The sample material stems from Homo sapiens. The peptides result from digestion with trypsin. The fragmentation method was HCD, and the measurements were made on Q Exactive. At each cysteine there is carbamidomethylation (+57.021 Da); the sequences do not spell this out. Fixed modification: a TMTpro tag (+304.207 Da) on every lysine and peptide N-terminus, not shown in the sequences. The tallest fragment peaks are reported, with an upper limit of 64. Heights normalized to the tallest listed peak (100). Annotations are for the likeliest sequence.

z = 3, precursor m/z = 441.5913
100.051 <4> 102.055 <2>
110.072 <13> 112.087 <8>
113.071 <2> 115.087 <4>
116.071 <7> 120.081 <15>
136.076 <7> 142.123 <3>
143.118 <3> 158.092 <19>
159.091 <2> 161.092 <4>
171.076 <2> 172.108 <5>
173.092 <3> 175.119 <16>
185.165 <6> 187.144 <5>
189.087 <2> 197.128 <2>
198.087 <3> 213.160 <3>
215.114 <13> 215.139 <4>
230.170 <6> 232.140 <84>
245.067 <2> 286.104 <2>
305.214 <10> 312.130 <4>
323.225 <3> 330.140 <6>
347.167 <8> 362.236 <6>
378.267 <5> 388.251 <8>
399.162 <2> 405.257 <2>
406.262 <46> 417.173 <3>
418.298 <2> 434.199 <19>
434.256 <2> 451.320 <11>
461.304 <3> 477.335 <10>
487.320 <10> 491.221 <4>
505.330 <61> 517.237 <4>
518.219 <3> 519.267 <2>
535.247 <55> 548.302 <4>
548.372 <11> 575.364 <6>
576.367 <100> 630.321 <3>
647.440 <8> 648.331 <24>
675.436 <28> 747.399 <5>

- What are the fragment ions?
  * 576.367 = b3
* 232.140 = y2
* 505.330 = b2
* 535.247 = y5
* 406.262 = b1
* 675.436 = b4
* 648.331 = y6
* 158.092 = y1-NH3
* 434.199 = y4
* 175.119 = y1
* 215.114 = y2-NH3
* 548.372 = a3
* 305.214 = intact tag
* 477.335 = a2
* 487.320 = b2-H2O
* 112.087 = immonium R-NH3
* 347.167 = y3
* 647.440 = a4
* 330.140 = y3-NH3
* 185.165 = VI-CO internal
* 187.144 = IT-CO internal
* 378.267 = a1
* 747.399 = y7
* 215.139 = IT internal
* 517.237 = y5-H2O
* 161.092 = TS-CO internal
* 518.219 = y5-NH3
* 630.321 = y6-H2O
* 417.173 = y4-NH3
* 213.160 = VI internal
* 171.076 = TS-H2O internal
* 189.087 = TS internal
* 197.128 = IT-H2O internal

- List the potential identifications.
  TVAVITSDGR (almost certain)

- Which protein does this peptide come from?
  U6 snRNA-associated Sm-like protein LSm8 (LSM8, O95777), residues 12 to 21.